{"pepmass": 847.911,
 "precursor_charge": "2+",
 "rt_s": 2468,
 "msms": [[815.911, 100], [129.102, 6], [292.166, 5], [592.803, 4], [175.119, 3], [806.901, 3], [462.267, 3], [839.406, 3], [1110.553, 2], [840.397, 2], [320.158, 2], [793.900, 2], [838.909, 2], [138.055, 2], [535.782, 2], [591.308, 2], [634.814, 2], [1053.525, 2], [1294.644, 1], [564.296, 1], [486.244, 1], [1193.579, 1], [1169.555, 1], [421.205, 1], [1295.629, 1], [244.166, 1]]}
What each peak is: y1 +R at 175.119 | y4 +LSS at 462.267 | y5 +E at 591.308 | y9²⁺ at 535.782 | y10²⁺ +G at 564.296 | b2 +(cam)-VY at 320.158 | b3 +T at 421.205 | y9-NH3 at 1053.525 | y10-NH3 at 1110.553 | b10-CH4SO at 1169.555 | a1 at 129.102 | a2 at 292.166 | prec-CH4SO²⁺ at 815.911 | prec-H2O²⁺ at 838.909 | prec-NH3²⁺ at 839.406
Interpretation: (cam)-VYTM(ox)GPPREELSSR, 0.70
Observed mass: 1693.807 Da

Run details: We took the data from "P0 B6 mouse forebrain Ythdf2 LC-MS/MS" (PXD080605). The analysed material came from Mus musculus. The sample was digested using trypsin. Fragment spectra were generated by HCD and measured on Q Exactive Plus.